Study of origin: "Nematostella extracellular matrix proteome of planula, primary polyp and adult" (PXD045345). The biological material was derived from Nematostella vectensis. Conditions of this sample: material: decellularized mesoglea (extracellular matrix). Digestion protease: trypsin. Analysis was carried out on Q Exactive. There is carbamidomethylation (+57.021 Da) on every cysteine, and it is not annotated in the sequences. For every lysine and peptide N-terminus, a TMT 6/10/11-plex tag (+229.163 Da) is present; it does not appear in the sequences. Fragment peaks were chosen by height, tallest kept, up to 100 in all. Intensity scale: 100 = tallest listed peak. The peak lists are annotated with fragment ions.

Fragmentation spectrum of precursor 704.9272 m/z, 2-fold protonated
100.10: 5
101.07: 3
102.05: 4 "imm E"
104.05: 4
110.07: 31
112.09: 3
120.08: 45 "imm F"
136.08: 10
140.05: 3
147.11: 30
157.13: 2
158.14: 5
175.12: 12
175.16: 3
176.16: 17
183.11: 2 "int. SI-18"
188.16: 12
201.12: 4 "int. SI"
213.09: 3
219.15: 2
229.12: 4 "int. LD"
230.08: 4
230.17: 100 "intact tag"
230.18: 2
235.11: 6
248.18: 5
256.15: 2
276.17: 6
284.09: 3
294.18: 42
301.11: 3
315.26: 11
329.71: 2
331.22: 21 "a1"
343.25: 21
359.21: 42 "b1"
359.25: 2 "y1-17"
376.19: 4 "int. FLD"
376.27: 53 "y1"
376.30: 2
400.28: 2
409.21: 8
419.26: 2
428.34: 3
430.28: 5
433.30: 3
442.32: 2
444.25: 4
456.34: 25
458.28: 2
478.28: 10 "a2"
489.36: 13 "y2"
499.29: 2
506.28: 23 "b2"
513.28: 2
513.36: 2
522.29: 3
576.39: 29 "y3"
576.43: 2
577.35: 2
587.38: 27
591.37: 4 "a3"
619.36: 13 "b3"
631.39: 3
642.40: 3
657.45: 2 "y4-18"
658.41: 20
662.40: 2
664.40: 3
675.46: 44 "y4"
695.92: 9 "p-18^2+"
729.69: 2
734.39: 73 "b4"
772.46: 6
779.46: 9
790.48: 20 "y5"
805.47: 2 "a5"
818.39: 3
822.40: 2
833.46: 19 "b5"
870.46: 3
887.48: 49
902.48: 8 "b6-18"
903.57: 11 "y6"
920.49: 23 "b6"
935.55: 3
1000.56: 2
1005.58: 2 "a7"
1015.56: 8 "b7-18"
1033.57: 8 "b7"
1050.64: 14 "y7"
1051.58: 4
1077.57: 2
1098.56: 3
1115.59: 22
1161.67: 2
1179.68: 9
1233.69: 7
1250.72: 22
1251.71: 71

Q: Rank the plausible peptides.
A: EFLDVSIK, 99%

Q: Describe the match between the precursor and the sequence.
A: Theory gives m/z 704.9262; the error is then +1.4 ppm.